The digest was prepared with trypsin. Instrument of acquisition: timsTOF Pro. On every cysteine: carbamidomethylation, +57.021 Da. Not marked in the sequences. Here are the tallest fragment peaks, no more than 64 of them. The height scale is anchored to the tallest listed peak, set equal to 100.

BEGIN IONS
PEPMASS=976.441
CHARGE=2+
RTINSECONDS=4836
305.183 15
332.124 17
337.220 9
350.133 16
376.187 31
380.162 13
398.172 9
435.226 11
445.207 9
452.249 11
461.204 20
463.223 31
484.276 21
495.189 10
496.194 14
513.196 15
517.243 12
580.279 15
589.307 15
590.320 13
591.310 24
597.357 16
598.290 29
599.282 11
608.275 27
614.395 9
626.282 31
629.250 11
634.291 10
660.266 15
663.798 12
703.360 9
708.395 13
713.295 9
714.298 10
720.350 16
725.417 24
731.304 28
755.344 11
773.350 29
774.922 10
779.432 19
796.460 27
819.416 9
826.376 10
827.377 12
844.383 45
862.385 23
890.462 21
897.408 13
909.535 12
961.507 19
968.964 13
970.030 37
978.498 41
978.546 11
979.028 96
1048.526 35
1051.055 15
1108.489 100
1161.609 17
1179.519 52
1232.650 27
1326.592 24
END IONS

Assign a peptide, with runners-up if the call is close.
IDFSYFAPDCFHFSAK
Chance of being right: 0.99
Could also be: none found

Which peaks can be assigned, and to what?
| m/z | ion |
|---|---|
| 305.18 | y3+ |
| 332.12 | internal DFS-H2O |
| 350.13 | internal DFS |
| 376.19 | b3+ |
| 380.16 | internal FSY-H2O |
| 398.17 | internal FSY |
| 435.23 | y4-NH3+ |
| 445.21 | b4-H2O+ |
| 452.25 | y4+ |
| 463.22 | b4+ |
| 513.20 | internal DFSY |
| 589.31 | y5+ |
| 598.29 | a5+ |
| 608.28 | b5-H2O+ |
| 626.28 | b5+ |
| 663.80 | y11++ |
| 755.34 | b6-H2O+ |
| 773.35 | b6+ |
| 826.38 | b7-H2O+ |
| 844.38 | b7+ |
| 862.39 | y14++ |
| 1108.49 | y9+ |
| 1179.52 | y10+ |
| 1326.59 | y11+ |

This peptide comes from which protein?
Phospholipase B1, membrane-associated (EDS130_LOCUS30693, A0A814SE96, Adineta ricciae), residues 342 to 357; number of other genes with the same peptide: 1.

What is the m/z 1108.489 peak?
m/z 1108.489 is y9+: the last 9 residues (PDCFHFSAK), charge 1+.

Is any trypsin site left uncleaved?
No missed sites.